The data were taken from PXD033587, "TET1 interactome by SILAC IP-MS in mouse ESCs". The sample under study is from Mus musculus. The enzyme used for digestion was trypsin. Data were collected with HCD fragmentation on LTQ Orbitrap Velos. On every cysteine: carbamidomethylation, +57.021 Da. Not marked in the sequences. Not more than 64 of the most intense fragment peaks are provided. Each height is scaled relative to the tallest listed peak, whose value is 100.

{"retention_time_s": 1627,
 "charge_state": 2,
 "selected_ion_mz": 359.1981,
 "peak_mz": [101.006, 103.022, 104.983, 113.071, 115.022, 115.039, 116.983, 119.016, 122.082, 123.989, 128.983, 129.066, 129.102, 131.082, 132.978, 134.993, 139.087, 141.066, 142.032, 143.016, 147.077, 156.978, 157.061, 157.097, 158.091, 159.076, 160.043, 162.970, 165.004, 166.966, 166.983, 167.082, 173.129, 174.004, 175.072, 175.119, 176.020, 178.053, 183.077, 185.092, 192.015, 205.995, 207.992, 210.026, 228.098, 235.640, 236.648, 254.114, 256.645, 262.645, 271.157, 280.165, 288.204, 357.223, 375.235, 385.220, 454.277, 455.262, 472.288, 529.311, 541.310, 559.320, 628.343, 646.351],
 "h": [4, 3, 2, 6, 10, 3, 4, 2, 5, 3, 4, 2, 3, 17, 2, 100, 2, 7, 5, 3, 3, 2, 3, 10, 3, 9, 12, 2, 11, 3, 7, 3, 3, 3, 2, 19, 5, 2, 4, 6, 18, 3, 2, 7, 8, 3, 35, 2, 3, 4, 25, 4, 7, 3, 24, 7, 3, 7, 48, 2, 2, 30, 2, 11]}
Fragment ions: {"175.119": "y1", "288.204": "y2", "375.235": "y3", "472.288": "y4", "236.648": "y4++", "559.320": "y5", "280.165": "y5++", "646.351": "y6", "159.076": "b2", "158.091": "y1-NH3", "357.223": "y3-H2O", "454.277": "y4-H2O", "455.262": "y4-NH3", "541.310": "y5-H2O", "271.157": "y5-H2O++", "628.343": "y6-H2O", "141.066": "b2-H2O", "228.098": "b3-H2O", "131.082": "a2", "147.077": "int. SS-CO", "157.061": "int. SS-H2O", "157.097": "int. SP-CO", "167.082": "int. SP-H2O", "175.072": "int. SS", "185.092": "int. SP"}
Call: ASSPSLR (prob. 99%)
Formula: C29H52N10O11
Monoisotopic mass: 716.3817 Da
Precursor mass error: -0.1 ppm
Matched intensity: 52%
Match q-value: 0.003
Precursor neutral mass: 716.382 Da